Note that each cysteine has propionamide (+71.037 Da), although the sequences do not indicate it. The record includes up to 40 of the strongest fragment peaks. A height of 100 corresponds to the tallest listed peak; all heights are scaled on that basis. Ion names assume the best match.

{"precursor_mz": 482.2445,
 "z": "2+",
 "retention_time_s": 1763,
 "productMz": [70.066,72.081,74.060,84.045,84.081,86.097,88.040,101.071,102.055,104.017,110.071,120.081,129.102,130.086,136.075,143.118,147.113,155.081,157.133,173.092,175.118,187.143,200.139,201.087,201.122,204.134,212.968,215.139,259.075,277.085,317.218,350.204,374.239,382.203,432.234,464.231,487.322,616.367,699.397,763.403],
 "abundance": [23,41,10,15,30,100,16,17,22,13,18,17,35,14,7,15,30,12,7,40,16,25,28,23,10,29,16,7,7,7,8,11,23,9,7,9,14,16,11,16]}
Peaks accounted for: 147.113 y1, 204.134 y2, 317.218 y3, 374.239 y4, 487.322 y5, 616.367 y6, 763.403 y7, 382.203 y7^2, 201.087 b2, 129.102 y1-H2O, 130.086 y1-NH3, 350.204 y7-CH4SO^2, 173.092 a2, 259.075 internal EM(+15.99)-H2O, 277.085 internal EM(+15.99), 84.045 imm E-H2O, 84.081 imm K-NH3, 86.097 imm L/I, 102.055 imm E
Top hit: AEM(+15.99)ELGLGK, high
Modified residues: oxidation on M3 | Calculated monoisotopic mass: 962.4743 Da | Error: +0.2 ppm | Share of listed intensity explained: 58% | Cleavages seen: 7 of 8 | Source protein: hexokinase (HK1, A0A3Q1M0F0) | Residues: 571-579 | Taxon: Bos taurus | Neutral mass: 962.474 Da

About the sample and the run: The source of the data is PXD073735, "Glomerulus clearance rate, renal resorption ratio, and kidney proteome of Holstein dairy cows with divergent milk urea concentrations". The specimen is from Bos taurus. Sample conditions: strain: German Holstein; material: kidney cortex and medulla; medium: total mixed ration, 15% crude protein. The proteins had been digested by trypsin. Source instrument: Q Exactive HF.